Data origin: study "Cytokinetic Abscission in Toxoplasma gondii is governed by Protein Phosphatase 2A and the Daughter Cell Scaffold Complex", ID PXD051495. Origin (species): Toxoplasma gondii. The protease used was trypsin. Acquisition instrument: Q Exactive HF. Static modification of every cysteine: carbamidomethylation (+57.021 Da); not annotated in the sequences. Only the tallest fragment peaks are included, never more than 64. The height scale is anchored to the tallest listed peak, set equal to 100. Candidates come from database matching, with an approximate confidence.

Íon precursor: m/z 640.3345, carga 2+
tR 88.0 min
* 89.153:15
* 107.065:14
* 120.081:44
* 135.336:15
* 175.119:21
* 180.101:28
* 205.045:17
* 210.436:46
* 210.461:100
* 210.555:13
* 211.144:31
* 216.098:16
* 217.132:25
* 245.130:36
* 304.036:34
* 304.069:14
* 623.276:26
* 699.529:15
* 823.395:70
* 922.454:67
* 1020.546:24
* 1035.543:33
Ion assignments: y1 +R (175.119), y5 (623.276), y7 +SI (823.395), y8 +V (922.454), y9 +L (1035.543), b2 +FP (245.130), a2 (217.132), int(PL) (211.144), immonium F (120.081)
Shortlist:
  FPLVSIFDADR (90%)
PTMs: none
Chemical formula: C60H90N14O17
Theoretical neutral mass: 1278.6608 Da
Error: -5.0 ppm
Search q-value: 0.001
Taxon: Toxoplasma gondii
Neutral mass: 1278.654 Da